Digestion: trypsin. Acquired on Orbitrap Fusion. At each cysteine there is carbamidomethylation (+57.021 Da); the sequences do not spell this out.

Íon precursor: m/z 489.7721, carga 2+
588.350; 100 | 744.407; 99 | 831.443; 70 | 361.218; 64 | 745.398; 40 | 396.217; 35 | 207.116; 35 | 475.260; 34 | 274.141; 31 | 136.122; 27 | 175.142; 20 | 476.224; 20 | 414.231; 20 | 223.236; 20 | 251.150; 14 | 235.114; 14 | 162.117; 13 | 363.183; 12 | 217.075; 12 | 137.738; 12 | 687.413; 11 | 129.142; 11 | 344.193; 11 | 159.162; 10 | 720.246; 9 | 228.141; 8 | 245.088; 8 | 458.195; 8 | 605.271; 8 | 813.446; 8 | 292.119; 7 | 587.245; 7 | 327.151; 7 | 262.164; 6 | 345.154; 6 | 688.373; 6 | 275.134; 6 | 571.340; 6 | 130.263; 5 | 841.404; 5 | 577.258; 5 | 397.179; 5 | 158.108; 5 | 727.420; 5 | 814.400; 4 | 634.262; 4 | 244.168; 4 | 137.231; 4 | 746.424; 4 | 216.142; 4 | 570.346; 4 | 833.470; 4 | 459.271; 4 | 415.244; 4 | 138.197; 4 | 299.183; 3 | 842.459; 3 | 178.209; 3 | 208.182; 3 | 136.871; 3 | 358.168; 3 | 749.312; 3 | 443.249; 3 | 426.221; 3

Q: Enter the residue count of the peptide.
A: Its length is 9 residues.

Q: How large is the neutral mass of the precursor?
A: (m/z − 1.00728) × 2 = 977.530 Da.

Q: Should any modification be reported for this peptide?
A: Nope.

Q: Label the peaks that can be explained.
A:
361.218 → y3 +VSR
475.260 → y4 +N
588.350 → y5 +I
687.413 → y6 +V
744.407 → y7 +G
831.443 → y8 +S
235.114 → b2 +FS
292.119 → b3 +G
344.193 → y3-NH3
570.346 → y5-H2O
571.340 → y5-NH3
727.420 → y7-NH3
813.446 → y8-H2O
207.116 → a2
414.231 → INVS internal
745.398 → y7 M+1

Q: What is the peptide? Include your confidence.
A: FSGVINVSR (very high)

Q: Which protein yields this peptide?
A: Asparaginase (Tery_0258, Q119T2), residues 90 to 98.

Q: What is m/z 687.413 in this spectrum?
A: The m/z 687.413 peak is y6, meaning the last 6 residues (VINVSR), charge 1+.

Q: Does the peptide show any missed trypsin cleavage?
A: None were missed.